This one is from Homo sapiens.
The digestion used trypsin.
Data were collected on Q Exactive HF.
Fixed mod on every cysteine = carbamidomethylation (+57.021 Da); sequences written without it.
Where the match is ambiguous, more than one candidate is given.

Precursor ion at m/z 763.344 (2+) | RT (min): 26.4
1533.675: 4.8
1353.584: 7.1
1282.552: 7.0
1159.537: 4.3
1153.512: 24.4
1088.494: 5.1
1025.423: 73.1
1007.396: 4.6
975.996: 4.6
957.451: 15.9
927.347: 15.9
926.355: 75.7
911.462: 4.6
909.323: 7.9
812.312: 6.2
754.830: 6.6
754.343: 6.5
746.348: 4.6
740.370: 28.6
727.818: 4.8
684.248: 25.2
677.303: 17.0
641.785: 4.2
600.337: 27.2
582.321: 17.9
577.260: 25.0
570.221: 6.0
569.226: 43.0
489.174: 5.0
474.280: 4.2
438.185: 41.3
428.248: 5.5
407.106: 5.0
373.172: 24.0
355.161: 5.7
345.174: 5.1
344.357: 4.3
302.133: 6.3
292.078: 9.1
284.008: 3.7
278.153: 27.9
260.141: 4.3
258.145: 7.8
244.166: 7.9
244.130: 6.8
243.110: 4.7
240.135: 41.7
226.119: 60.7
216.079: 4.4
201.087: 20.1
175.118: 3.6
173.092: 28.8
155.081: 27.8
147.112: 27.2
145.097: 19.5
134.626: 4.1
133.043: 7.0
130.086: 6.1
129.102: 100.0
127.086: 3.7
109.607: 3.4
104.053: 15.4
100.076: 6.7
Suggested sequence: ATAEKVNQDMCMK
Match probability: 0.99
Chemical formula: C60H104N18O22S3
Bonds covered: 12 of 12
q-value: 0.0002
From protein: Lambda-crystallin homolog (CRYL1, Q9Y2S2)
Organism: Homo sapiens
Precursor neutral mass: 1524.673 Da
Residues the ladder does not order: none
Interpreted peaks:
104.05 → imm(M)
129.10 → y1-H2O
130.09 → y1-NH3
133.04 → imm(C(cam))
145.10 → a2
147.11 → y1
155.08 → b2-H2O
173.09 → b2
201.09 → internal AE
226.12 → b3-H2O
240.14 → internal EK-H2O
243.11 → internal NQ
244.13 → b3
258.15 → internal EK
260.14 → y2-H2O
278.15 → y2
292.08 → internal MC
302.13 → internal TAE
355.16 → b4-H2O
373.17 → b4
407.11 → internal DMC
428.25 → internal AEKV
438.19 → y3
489.17 → internal NQDM
569.23 → y4
577.26 → y9++
582.32 → b6-H2O
600.34 → b6
641.79 → y10++
677.30 → y11++
684.25 → y5
727.82 → y12++
754.34 → p-H2O++
754.83 → p-NH3++
812.31 → y6
909.32 → y7-NH3
926.36 → y7
957.45 → b9
1007.40 → y8-H2O
1025.42 → y8
1088.49 → b10
1153.51 → y9
1282.55 → y10
1353.58 → y11